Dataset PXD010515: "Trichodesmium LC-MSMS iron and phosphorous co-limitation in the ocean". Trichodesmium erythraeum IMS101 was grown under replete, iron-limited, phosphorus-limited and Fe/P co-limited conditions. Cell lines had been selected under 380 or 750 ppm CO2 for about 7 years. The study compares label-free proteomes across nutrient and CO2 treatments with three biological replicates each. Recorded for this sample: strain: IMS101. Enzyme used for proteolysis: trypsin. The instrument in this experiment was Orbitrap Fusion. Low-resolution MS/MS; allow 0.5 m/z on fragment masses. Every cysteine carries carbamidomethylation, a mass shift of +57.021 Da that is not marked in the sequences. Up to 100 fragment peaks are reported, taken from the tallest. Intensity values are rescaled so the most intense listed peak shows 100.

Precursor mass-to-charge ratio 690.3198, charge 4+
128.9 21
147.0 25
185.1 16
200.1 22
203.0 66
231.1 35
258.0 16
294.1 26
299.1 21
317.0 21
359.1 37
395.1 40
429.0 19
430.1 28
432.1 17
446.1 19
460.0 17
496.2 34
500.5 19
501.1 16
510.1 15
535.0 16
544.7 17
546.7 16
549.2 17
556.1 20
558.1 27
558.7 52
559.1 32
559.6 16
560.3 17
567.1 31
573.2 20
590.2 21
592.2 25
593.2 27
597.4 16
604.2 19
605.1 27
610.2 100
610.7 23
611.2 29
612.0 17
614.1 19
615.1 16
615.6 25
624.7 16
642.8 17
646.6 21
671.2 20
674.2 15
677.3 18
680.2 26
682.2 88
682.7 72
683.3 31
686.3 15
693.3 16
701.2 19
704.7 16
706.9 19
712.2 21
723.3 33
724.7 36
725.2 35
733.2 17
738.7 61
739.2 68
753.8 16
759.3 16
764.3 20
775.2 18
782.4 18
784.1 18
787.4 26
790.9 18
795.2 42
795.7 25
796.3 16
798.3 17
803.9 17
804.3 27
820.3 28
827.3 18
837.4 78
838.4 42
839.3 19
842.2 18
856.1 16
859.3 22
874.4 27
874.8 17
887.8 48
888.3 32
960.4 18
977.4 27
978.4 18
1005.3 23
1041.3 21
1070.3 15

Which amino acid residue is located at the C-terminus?
Lysine, symbol K.

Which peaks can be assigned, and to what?
y1 (147.0) | y2 (294.1) | y3 (395.1) | y4 (496.2) | y5 (610.2) | y6 (723.3) | y7 (837.4) | b2 (231.1) | b3 (359.1) | b5 (593.2) | b11++ (682.2) | b12++ (739.2) | b13++ (795.2) | b14++ (859.3) | b15++ (887.8) | a2 (203.0) | y5-H2O or b15+++ (592.2) | y7 isotope (838.4)

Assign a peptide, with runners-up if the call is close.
{"TEQYAAHM(ox)YHDLLQGM(ox)NINTTFK": 0.99}

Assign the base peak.
At m/z 610.2 the ion is y5, which denotes the last 5 residues (NTTFK), charge 1+.

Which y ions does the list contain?
y1, y2, y3, y4, y5, y6 and y7.

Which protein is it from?
Glycosyl transferase, family 9 (Tery_0610, Q118M0), residues 123 to 145.